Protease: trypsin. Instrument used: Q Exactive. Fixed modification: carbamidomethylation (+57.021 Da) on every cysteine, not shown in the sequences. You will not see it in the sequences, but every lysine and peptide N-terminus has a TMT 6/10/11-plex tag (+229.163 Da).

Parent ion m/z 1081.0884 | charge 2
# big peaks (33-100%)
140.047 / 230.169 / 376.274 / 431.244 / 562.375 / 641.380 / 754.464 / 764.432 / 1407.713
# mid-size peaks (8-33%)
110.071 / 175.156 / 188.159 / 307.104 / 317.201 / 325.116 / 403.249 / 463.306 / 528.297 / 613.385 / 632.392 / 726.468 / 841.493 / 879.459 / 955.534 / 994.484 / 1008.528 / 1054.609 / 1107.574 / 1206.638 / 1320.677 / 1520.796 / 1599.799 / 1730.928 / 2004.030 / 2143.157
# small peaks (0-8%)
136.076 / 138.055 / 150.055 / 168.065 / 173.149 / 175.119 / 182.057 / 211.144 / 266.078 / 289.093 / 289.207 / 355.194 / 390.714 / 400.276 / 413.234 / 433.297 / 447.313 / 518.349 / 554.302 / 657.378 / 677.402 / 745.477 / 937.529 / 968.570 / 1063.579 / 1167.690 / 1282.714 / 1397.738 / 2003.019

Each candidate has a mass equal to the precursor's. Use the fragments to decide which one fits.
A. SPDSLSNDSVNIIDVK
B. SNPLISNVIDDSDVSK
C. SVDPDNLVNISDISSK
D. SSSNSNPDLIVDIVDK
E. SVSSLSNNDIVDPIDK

Option B.

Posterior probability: 0.99
Fragment ions: y1 376.274, y2 463.306, y3 562.375, y4 677.402, y5 764.432, y6 879.459, y7 994.484, y8 1107.574, y9 1206.638, y10 1320.677, y11 1407.713, y12 1520.796, y14 1730.928, b1 317.201, b2 431.244, b3 528.297, b4 641.380, b5 754.464, b6 841.493, b7 955.534, b8 1054.609, b9 1167.690, b10 1282.714, b11 1397.738, b13 1599.799, b2-18 413.234, b7-18 937.529, a1 289.207, a2 403.249, a4 613.385, a5 726.468, int. PL 211.144, whole tag 230.169